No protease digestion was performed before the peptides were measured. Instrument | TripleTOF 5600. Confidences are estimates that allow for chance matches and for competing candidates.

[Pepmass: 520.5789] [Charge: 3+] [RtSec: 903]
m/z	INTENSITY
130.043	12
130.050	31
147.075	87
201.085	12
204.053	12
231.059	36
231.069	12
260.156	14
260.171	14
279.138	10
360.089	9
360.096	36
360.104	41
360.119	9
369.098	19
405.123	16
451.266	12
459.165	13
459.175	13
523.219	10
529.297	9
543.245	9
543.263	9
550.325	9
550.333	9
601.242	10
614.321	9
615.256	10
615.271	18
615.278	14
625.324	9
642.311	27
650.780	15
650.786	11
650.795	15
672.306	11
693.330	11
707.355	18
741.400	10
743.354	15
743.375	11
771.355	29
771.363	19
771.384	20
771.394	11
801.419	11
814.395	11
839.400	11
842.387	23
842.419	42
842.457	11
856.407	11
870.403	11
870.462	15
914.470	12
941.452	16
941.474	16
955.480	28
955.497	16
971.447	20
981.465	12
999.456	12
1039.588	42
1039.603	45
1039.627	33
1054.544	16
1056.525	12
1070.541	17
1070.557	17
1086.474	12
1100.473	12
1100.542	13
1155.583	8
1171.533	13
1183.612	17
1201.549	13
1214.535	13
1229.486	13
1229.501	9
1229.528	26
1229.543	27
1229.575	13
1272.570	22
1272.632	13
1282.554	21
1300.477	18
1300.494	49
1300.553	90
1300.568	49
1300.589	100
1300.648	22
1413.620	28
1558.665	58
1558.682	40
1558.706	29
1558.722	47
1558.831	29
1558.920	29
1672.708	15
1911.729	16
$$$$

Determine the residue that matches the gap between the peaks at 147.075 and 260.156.
Gap 113.081: leucine or isoleucine (L/I), residue mass 113.084.

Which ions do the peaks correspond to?
y1 = 147.08 | y2 = 260.16 | b2 = 231.06 | b3 = 360.10 | b4 = 459.18 | b7 = 842.39 | b8 = 971.45 | b9 = 1100.47 | b10 = 1229.53 | b10^2 = 615.27 | b11 = 1300.57 | b11^2 = 650.79 | b12 = 1413.62 | b12^2 = 707.36 | y1-NH3 = 130.05 | y7-H2O = 856.41 | y10-NH3 = 1183.61 | b11-H2O = 1282.55 | a7 = 814.40 | a10 = 1201.55 | a11 = 1272.57 | internal QREE = 543.25

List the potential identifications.
1) DDEVVQREEEAIQ (confident, 99%)

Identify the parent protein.
Endoplasmin (HSP90B1, P14625), residues 45 to 57.

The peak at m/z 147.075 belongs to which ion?
That peak, m/z 147.075, is y1: the last residue (Q), charge 1+.

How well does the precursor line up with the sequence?
Calculation gives m/z 520.5776, hence an error of +2.4 ppm.

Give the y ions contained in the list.
y1 and y2.